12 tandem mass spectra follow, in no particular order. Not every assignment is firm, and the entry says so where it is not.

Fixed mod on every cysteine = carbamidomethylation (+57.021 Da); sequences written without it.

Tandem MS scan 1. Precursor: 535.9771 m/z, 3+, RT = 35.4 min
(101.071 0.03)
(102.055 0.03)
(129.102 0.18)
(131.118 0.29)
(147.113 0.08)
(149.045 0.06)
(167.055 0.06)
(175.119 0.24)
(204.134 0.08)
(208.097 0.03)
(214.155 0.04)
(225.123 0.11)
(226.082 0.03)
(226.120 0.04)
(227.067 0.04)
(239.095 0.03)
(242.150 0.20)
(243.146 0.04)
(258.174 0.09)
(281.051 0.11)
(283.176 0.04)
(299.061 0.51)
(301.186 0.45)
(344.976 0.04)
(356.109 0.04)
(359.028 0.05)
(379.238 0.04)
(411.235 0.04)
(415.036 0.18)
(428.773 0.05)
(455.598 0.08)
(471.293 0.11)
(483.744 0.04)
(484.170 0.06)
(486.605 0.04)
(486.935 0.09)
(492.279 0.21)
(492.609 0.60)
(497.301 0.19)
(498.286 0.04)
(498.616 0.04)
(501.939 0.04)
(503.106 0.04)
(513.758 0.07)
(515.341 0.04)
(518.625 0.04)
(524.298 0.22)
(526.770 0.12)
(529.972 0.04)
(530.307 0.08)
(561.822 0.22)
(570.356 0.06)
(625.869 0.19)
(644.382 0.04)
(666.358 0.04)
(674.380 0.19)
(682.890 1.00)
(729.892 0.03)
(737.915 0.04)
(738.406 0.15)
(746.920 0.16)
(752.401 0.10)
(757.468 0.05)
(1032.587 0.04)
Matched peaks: 175.119 = y1 +R, 515.341 = y4 +ALR, 258.174 = y4++, 644.382 = y5 +E, 757.468 = y6 +I, 379.238 = y6++, 428.773 = y7++ +V, 497.301 = y8++ +H, 561.822 = y9++ +E, 625.869 = y10++ +K, 682.890 = y11++ +N, 455.598 = y11+++, 746.920 = y12++ +Q, 498.286 = y12+++, 242.150 = b2 +LQ, 674.380 = y11-NH3++, 737.915 = y12-H2O++, 738.406 = y12-NH3++, 225.123 = b2-NH3, 214.155 = a2, 529.972 = parent-H2O+++, 530.307 = parent-NH3+++, 243.146 = int. NK, 101.071 = immonium Q, 102.055 = immonium E, 498.616 = y12+++ 13C
Proposed sequence: LQNKEHVIEALRR (0.99)

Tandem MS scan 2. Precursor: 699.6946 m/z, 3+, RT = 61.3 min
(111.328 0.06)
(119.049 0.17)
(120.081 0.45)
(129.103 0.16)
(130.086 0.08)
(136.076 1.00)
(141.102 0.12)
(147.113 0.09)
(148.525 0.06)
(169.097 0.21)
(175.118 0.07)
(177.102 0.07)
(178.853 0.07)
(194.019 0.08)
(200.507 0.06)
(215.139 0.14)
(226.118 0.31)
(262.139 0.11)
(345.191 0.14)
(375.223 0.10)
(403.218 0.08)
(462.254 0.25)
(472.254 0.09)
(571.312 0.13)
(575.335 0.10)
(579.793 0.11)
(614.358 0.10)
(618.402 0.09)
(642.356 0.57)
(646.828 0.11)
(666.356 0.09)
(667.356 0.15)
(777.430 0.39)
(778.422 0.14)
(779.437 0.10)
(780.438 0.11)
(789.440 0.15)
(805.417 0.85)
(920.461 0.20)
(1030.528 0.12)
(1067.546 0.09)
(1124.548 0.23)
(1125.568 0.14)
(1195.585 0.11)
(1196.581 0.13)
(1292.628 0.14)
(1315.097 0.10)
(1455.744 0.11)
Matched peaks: 147.113 = y1 +K, 262.139 = y2 +D, 375.223 = y3 +I, 462.254 = y4 +S, 575.335 = y5 +I, 789.440 = y7 +DV, 920.461 = y8 +M, 1067.546 = y9 +F, 1124.548 = y10 +G, 1195.585 = y11 +A, 646.828 = y12++ +P, 1455.744 = y13 +Y, 472.254 = b4, 571.312 = b5 +V, 642.356 = b6 +A, 805.417 = b7 +Y, 403.218 = b7++, 1030.528 = b10 +PAG, 129.103 = y1-H2O, 130.086 = y1-NH3, 614.358 = a6, 141.102 = int. PA-CO, 169.097 = int. PA, 226.118 = int. PAG, 120.081 = immonium F, 136.076 = immonium Y, 1196.581 = y11 13C
Proposed sequence: VRTDVAYPAGFMDVISIDK (0.99)

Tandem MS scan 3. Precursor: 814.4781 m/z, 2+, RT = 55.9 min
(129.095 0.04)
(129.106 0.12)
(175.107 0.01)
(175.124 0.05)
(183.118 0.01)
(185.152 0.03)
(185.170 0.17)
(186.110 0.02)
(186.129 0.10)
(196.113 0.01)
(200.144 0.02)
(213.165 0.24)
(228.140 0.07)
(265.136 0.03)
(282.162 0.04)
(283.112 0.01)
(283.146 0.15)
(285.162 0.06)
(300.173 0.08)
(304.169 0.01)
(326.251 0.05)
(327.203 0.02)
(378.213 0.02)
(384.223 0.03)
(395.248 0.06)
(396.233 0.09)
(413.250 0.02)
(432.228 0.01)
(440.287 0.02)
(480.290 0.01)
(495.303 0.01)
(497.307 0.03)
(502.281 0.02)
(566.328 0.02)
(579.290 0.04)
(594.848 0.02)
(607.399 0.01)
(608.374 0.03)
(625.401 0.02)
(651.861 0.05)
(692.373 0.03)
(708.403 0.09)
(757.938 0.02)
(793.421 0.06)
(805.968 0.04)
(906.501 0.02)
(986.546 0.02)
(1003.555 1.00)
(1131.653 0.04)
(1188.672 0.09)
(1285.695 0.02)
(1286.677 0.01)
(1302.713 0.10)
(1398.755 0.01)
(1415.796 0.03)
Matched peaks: 579.290 = y4, 692.373 = y5 +I, 793.421 = y6 +T, 906.501 = y7 +I, 1003.555 = y8 +P, 502.281 = y8++, 1131.653 = y9 +K, 566.328 = y9++, 1188.672 = y10 +G, 1302.713 = y11 +N, 651.861 = y11++, 1415.796 = y12 +I, 708.403 = y12++, 757.938 = y13++ +V, 440.287 = b4, 497.307 = b5 +G, 625.401 = b6 +K, 1285.695 = y11-NH3, 608.374 = b6-NH3, 805.968 = parent-NH3++, 327.203 = int. VIN, 384.223 = int. VING, 413.250 = int. INGK
Proposed sequence: LVINGKPITIFQER (0.99)

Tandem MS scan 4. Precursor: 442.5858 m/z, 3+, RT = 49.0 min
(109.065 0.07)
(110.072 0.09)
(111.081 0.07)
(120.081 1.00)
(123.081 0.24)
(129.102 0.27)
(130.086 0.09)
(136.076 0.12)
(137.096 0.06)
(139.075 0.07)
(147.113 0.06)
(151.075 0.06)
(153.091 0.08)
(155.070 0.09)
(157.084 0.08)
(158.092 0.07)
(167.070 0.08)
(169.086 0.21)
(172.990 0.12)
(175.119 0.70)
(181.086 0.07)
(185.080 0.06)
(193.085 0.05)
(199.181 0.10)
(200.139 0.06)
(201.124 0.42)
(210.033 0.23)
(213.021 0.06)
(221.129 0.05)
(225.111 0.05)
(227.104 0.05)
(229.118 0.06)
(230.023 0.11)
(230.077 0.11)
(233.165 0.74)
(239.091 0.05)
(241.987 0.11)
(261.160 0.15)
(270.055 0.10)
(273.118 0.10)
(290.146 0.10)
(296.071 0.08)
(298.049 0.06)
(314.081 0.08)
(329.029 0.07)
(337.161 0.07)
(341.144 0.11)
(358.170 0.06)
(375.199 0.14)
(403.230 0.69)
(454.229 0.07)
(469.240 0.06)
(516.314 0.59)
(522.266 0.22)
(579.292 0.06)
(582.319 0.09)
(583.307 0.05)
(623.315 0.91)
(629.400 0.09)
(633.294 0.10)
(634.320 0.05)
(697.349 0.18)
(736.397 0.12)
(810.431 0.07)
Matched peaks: 175.119 = y1 +R, 290.146 = y2 +D, 403.230 = y3 +I, 516.314 = y4 +L, 629.400 = y5 +I, 229.118 = b2 +DI, 583.307 = b5 +KPE, 697.349 = b6 +N, 810.431 = b7 +I, 158.092 = y1-NH3, 273.118 = y2-NH3, 201.124 = a2, 341.144 = int. PEN, 454.229 = int. PENI, 469.240 = int. KPEN
Proposed sequence: DIKPENILIDR (0.99)

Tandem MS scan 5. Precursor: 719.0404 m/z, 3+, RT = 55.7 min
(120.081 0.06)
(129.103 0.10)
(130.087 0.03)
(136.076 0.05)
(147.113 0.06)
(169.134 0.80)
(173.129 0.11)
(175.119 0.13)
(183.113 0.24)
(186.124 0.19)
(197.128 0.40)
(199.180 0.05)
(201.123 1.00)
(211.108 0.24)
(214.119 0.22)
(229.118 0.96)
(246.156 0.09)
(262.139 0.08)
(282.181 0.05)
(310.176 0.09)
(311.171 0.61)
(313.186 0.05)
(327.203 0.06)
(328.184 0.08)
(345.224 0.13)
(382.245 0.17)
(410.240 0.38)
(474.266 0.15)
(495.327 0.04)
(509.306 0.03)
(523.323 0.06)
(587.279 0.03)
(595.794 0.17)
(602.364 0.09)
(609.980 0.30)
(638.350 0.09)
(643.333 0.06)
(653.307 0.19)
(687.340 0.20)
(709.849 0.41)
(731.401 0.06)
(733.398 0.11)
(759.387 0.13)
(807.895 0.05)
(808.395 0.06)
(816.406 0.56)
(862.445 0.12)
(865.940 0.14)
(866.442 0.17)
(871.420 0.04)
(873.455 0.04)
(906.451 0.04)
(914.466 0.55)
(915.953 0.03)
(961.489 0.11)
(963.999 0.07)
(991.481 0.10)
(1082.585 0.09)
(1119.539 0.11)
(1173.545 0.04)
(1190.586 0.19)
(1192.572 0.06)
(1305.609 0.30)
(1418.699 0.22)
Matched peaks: 175.119 = y1 +R, 246.156 = y2 +A, 345.224 = y3 +V, 474.266 = y4 +E, 602.364 = y5 +K, 733.398 = y6 +M, 862.445 = y7 +E, 991.481 = y8 +E, 1119.539 = y9 +Q, 1190.586 = y10 +A, 595.794 = y10++, 1305.609 = y11 +D, 653.307 = y11++, 1418.699 = y12 +L, 709.849 = y12++, 759.387 = y13++ +V, 816.406 = y14++ +N, 865.940 = y15++ +V, 914.466 = y16++ +P, 609.980 = y16+++, 963.999 = y17++ +V, 229.118 = b2 +EV, 328.184 = b3 +V, 638.350 = b6 +PVN, 1173.545 = y10-NH3, 587.279 = y10-NH3++, 807.895 = y14-NH3++, 211.108 = b2-H2O, 310.176 = b3-H2O, 201.123 = a2, 169.134 = int. VP-CO, 186.124 = int. VN-CO, 197.128 = int. VP, 214.119 = int. VN, 311.171 = int. PVN, 313.186 = int. VNV, 327.203 = int. NVL, 410.240 = int. VPVN, 523.323 = int. PVNVL, 808.395 = y14-NH3++ 13C, 866.442 = y15++ 13C
Proposed sequence: EVVPVNVLDAQEEMKEVAR (0.99)

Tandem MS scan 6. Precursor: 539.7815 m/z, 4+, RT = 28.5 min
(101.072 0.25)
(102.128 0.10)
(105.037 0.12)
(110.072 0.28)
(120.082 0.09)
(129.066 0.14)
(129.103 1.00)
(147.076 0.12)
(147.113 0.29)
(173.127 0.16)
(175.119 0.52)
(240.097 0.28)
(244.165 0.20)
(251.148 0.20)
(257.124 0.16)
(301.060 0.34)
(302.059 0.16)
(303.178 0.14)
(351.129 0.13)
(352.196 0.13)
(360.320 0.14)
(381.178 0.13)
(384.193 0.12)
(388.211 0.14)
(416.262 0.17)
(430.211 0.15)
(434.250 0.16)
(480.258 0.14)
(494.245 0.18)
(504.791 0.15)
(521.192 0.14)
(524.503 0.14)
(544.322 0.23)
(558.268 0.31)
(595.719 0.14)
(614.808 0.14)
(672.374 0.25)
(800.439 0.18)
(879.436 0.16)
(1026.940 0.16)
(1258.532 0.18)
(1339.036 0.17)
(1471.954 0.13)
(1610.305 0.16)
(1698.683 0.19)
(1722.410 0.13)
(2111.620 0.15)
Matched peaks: 175.119 = y1 +R, 303.178 = y2 +Q, 416.262 = y3 +L, 544.322 = y4 +Q, 672.374 = y5 +Q, 800.439 = y6 +Q, 251.148 = b2 +LH, 388.211 = b3 +H, 430.211 = b7++, 494.245 = b8++ +Q, 558.268 = b9++ +Q, 614.808 = b10++ +I, 101.072 = immonium Q, 110.072 = immonium H
Proposed sequence: LHHQSQQQQIQQQQLQR (0.99)

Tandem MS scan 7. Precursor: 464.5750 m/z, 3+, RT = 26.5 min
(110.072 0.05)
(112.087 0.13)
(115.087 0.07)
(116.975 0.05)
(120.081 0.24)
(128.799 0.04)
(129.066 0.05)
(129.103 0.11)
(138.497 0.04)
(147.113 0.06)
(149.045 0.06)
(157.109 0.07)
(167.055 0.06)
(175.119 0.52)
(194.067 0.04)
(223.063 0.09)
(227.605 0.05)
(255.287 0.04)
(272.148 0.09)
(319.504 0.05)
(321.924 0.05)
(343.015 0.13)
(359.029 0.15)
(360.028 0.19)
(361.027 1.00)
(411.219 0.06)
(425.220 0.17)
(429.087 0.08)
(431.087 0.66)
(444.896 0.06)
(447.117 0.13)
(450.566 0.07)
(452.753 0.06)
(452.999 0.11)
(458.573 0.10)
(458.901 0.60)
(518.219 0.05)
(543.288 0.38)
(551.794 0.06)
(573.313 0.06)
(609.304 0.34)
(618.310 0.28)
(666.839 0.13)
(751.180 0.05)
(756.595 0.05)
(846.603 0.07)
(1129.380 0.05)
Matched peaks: 175.119 = y1 +R, 543.288 = y5, 272.148 = y5++, 618.310 = y11++, 425.220 = b7++, 551.794 = b10++ +PGV, 609.304 = b11++ +D, 157.109 = y1-H2O, 458.573 = parent-H2O+++, 458.901 = parent-NH3+++, 112.087 = immonium R-NH3, 120.081 = immonium F
Proposed sequence: RSFSSQRPGVDR (0.90)

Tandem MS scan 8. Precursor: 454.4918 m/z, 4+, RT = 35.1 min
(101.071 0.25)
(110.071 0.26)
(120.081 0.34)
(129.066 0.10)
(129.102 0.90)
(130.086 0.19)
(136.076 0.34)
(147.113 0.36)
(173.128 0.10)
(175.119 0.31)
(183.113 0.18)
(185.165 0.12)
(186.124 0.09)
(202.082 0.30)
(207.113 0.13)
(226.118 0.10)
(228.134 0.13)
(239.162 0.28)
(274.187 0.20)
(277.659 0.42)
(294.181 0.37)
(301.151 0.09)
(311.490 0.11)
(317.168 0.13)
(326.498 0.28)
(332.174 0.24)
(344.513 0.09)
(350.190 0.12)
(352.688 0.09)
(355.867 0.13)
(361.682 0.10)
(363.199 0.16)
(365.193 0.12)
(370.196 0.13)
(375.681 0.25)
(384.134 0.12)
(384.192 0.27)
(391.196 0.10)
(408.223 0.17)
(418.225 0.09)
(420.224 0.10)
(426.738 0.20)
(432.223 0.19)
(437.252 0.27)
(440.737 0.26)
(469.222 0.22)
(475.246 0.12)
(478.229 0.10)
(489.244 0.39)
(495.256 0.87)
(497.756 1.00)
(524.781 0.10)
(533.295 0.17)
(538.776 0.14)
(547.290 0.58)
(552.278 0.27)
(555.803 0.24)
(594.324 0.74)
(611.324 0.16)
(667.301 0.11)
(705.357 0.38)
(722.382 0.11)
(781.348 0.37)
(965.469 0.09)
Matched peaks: 147.113 = y1 +K, 294.181 = y2 +F, 408.223 = y3 +N, 495.256 = y4 +S, 594.324 = y5 +V, 722.382 = y6 +Q, 186.124 = b3++ +KNK, 384.192 = b7++, 440.737 = b8++ +L, 497.756 = b9++ +N, 332.174 = b9+++, 547.290 = b10++ +V, 365.193 = b10+++, 611.324 = b11++ +Q, 129.102 = y1-H2O, 130.086 = y1-NH3, 391.196 = y3-NH3, 478.229 = y4-NH3, 705.357 = y6-NH3, 352.688 = y6-H2O++, 226.118 = b2-NH3, 375.681 = b7-NH3++, 432.223 = b8-NH3++, 489.244 = b9-NH3++, 538.776 = b10-NH3++, 202.082 = int. SN, 228.134 = int. LN, 301.151 = int. KGD, 101.071 = immonium Q, 110.071 = immonium H, 120.081 = immonium F
Proposed sequence: KNKGDSHLNVQVSNFK (0.99)

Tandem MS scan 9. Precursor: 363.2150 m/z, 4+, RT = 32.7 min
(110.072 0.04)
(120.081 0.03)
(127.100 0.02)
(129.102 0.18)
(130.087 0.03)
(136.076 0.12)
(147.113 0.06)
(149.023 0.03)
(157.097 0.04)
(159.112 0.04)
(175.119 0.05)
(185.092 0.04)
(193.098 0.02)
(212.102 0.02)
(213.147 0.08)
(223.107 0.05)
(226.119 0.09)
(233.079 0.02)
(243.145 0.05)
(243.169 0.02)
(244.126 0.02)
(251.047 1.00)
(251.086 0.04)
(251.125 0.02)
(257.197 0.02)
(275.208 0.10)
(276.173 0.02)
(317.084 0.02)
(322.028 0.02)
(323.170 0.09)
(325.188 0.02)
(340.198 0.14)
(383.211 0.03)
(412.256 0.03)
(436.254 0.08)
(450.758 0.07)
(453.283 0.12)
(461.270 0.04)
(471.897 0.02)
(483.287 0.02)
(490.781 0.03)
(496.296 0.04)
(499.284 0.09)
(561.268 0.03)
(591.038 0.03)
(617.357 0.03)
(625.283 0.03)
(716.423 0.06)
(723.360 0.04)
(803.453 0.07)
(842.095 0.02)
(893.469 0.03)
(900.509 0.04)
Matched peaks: 147.113 = y1 +K, 275.208 = y2 +K, 461.270 = y4 +AD, 617.357 = y6 +GV, 716.423 = y7 +V, 803.453 = y8 +S, 900.509 = y9 +P, 450.758 = y9++, 499.284 = y10++ +P, 243.145 = b2 +KN, 340.198 = b3 +P, 453.283 = b4 +L, 129.102 = y1-H2O, 130.087 = y1-NH3, 257.197 = y2-H2O, 490.781 = y10-NH3++, 226.119 = b2-NH3, 323.170 = b3-NH3, 436.254 = b4-NH3, 244.126 = int. SVG, 325.188 = int. NPL
Proposed sequence: KNPLPPSVGVADKK (0.99)

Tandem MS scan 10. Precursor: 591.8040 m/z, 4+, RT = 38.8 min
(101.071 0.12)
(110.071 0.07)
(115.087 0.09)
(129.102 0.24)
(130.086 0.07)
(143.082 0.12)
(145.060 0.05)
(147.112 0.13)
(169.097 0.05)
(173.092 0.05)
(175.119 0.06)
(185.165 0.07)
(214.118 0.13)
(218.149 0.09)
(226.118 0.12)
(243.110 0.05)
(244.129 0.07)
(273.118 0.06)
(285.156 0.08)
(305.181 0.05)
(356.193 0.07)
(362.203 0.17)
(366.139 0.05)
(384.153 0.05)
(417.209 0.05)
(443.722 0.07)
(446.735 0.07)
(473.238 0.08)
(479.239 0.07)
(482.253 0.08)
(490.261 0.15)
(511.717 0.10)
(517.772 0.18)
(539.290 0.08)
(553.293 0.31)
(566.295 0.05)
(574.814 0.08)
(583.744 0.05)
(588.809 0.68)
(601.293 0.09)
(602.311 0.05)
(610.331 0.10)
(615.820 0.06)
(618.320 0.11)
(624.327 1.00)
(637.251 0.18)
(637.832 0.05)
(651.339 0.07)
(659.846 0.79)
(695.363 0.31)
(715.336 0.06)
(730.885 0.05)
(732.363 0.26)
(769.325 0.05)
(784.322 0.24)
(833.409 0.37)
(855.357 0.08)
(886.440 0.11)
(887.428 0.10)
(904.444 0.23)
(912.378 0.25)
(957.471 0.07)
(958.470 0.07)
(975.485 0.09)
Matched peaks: 147.112 = y1 +K, 218.149 = y2 +A, 305.181 = y3 +S, 362.203 = y4 +G, 490.261 = y5 +Q, 618.320 = y6 +Q, 732.363 = y7 +N, 833.409 = y8 +T, 417.209 = y8++, 904.444 = y9 +A, 975.485 = y10 +A, 244.129 = b2 +DK, 446.735 = b8++, 482.253 = b9++ +A, 517.772 = b10++ +A, 553.293 = b11++ +A, 588.809 = b12++ +A, 624.327 = b13++ +A, 659.846 = b14++ +A, 695.363 = b15++ +A, 730.885 = b16++ +A, 129.102 = y1-H2O, 130.086 = y1-NH3, 173.092 = y4-NH3++, 473.238 = y5-NH3, 601.293 = y6-NH3, 715.336 = y7-NH3, 886.440 = y9-H2O, 887.428 = y9-NH3, 443.722 = y9-H2O++, 957.471 = y10-H2O, 479.239 = y10-H2O++, 226.118 = b2-H2O, 615.820 = b13-NH3++, 651.339 = b14-NH3++, 115.087 = int. AA-CO, 143.082 = int. AA, 145.060 = int. GS, 214.118 = int. AAA, 243.110 = int. NQ, 273.118 = int. QGS, 285.156 = int. AAAA, 101.071 = immonium Q, 110.071 = immonium H, 958.470 = y10-H2O 13C
Proposed sequence: DKLAQQHAAAAAAAAAATNQQGSAK (0.99)

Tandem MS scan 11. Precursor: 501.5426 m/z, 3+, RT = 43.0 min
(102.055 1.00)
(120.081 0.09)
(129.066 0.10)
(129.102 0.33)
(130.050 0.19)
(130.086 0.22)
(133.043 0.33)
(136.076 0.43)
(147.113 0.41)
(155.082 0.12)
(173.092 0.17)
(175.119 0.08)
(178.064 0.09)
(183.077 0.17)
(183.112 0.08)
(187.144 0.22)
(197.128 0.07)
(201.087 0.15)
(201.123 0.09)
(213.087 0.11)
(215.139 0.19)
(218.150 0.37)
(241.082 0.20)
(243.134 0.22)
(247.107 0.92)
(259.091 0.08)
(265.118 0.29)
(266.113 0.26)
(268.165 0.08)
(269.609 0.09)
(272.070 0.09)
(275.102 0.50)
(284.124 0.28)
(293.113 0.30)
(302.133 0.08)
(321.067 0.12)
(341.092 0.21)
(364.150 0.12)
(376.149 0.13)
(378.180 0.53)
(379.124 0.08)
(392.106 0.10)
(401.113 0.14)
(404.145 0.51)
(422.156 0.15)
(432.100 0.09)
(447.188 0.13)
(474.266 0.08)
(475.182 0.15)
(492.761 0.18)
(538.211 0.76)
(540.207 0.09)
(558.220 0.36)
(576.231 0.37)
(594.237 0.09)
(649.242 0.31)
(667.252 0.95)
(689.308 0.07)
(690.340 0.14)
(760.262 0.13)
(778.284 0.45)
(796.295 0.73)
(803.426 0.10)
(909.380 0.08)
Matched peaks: 147.113 = y1 +K, 218.150 = y2 +A, 378.180 = y3 +C, 538.211 = y4 +C, 269.609 = y4++, 667.252 = y5 +E, 796.295 = y6 +E, 909.380 = y7 +L, 293.113 = b2 +EY, 422.156 = b3 +E, 594.237 = b5 +AT, 129.102 = y1-H2O, 130.086 = y1-NH3, 201.123 = y2-NH3, 649.242 = y5-H2O, 778.284 = y6-H2O, 275.102 = b2-H2O, 404.145 = b3-H2O, 475.182 = b4-H2O, 576.231 = b5-H2O, 689.308 = b6-H2O, 102.055 = a1, 265.118 = a2, 155.082 = int. AT-H2O, 173.092 = int. AT, 183.077 = int. EA-H2O, 187.144 = int. TL-CO, 197.128 = int. TL-H2O, 201.087 = int. EA, 215.139 = int. TL, 241.082 = int. EE-H2O, 243.134 = int. LE, 259.091 = int. EE, 284.124 = int. EAT-H2O, 302.133 = int. EAT, 321.067 = int. CC, 364.150 = int. YEA, 392.106 = int. CCA, 133.043 = immonium C(cam), 136.076 = immonium Y
Proposed sequence: EYEATLEECCAK (0.99)

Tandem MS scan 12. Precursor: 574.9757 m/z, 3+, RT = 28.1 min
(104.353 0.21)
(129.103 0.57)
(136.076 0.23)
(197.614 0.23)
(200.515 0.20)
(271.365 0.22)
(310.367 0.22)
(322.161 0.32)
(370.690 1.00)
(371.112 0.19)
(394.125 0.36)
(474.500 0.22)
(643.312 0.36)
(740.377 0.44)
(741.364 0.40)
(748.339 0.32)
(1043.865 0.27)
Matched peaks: 643.312 = y5, 322.161 = y5++, 740.377 = y6 +P, 370.690 = y6++
Proposed sequence: AKIQDKEGIPPDQQR (0.60)

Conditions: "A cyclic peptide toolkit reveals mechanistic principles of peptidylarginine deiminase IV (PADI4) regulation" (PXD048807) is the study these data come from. Organism: Mus musculus. The sample was digested using trypsin. The spectra come from Q Exactive, and fragmentation was by HCD.